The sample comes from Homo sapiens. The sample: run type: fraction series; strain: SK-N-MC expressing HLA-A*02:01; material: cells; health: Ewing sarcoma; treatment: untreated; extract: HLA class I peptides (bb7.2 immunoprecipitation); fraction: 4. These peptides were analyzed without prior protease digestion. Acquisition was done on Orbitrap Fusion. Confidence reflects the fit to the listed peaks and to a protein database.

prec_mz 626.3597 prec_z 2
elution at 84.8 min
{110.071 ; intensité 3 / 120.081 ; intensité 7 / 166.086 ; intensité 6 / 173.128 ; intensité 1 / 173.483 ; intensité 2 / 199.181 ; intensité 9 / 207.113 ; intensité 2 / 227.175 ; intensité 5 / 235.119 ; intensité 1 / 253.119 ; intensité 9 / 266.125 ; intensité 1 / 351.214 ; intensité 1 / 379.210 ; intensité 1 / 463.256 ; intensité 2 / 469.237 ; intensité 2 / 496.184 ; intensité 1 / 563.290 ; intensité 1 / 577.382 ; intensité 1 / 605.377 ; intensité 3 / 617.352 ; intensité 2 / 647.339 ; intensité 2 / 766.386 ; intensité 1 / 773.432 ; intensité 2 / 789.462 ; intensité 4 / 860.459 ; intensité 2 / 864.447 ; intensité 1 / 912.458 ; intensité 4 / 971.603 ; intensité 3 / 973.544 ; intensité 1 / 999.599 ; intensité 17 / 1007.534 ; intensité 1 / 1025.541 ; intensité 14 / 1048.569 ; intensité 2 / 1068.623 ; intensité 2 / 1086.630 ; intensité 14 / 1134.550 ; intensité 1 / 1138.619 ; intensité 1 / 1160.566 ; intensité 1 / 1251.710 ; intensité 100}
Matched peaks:
- 166.09: y1
- 253.12: y2
- 463.26: y4
- 647.34: y6
- 912.46: y9
- 1025.54: y10
- 1138.62: y11
- 227.18: b2
- 605.38: b6
- 789.46: b8
- 999.60: b10
- 1086.63: b11
- 766.39: y7-H2O
- 1007.53: y10-H2O
- 1068.62: b11-H2O
- 199.18: a2
- 577.38: a6
- 971.60: a10
- 617.35: precursor-H2O++
- 1251.71: precursor
- 235.12: int. HP
- 266.13: int. GAH
- 379.21: int. LGAH
- 110.07: immonium H
- 120.08: immonium F
Peptide call: LLLGAHPSPLSF
P(correct): 0.99
Elemental formula: C60H94N14O15
Mass error: +2.0 ppm
Explained intensity: 91%
Backbone bonds with an ion: 7 of 11
Protein match: Transmembrane protein 87A (TMEM87A, Q8NBN3)
Taxon: Homo sapiens
Measured neutral mass: 1250.705 Da
Order not shown by the fragments: G4-H6, P7-S8, P9-L10